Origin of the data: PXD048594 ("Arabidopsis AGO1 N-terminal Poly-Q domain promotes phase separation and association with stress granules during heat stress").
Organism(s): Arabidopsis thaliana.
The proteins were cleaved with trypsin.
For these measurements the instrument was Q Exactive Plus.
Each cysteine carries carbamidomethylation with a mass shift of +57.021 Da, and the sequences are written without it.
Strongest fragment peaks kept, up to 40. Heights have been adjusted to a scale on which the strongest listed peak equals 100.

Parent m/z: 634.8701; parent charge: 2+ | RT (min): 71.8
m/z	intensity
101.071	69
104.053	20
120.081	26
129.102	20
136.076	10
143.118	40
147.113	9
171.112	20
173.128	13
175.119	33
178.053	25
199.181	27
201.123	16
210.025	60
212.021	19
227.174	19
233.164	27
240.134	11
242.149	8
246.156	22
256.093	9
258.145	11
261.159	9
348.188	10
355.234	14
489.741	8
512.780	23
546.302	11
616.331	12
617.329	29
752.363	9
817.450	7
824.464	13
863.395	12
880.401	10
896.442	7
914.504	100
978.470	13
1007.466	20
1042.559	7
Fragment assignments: 175.119 = y1; 246.156 = y2; 546.302 = y5; 617.329 = y6; 817.450 = y8; 914.504 = y9; 1042.559 = y10; 227.174 = b2; 355.234 = b3; 512.780 = y10-H2O++; 199.181 = a2; 101.071 = imm Q
Interpretation: ILQPSIATQAAR 99%
Modified residues: none
Precursor error: +0.6 ppm
Neutral mass: 1267.726 Da
Residues whose order the peaks leave open: S5-I6, T8-A10